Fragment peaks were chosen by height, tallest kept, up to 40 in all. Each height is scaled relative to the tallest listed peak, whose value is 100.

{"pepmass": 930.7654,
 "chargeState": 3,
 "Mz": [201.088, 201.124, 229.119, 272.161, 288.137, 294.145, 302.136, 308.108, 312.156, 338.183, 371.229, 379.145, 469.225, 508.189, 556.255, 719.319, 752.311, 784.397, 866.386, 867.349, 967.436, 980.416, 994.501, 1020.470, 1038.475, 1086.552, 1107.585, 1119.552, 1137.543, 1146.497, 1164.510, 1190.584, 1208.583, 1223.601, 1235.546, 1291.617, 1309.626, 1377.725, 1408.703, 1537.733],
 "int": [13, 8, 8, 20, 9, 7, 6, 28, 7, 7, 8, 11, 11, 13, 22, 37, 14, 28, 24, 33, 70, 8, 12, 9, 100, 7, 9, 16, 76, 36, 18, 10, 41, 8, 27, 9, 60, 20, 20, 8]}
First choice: FC(cam)AEMLDLTTAEVTAVATFYSMYR
Certainty: 0.99
Molecular formula: C124H188N28O39S3
Calculated monoisotopic mass: 2789.2751 Da
Share of listed intensity explained: 82%
Backbone bonds with an ion: 18 of 23
Stretches of unproven order: F1-C2, M5-L6, T9-A11, Y23-R24
Peaks accounted for: 201.088 int(AE); 201.124 int(VT); 229.119 int(LD); 272.161 int(VTA); 302.136 int(TAE); 308.108 b2; 338.183 y2; 371.229 int(VTAV); 379.145 b3; 469.225 y3; 508.189 b4; 556.255 y4; 719.319 y5; 752.311 b6; 866.386 y6; 867.349 b7; 967.436 y7; 980.416 b8; 1020.470 y8-H2O; 1038.475 y8; 1137.543 y9; 1164.510 b10-H2O; 1190.584 y10-H2O; 1208.583 y10; 1235.546 b11-H2O; 1291.617 y11-H2O; 1309.626 y11; 1408.703 y12; 1537.733 y13

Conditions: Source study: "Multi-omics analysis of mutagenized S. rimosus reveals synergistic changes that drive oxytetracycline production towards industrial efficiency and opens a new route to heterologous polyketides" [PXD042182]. In terms of species, the sample is from Streptomyces rimosus subsp. rimosus. Experimental condition: material: cells. Digested with trypsin. For these measurements the instrument was Q Exactive HF. The software merged each recognised isotope cluster into one peak at charge 1.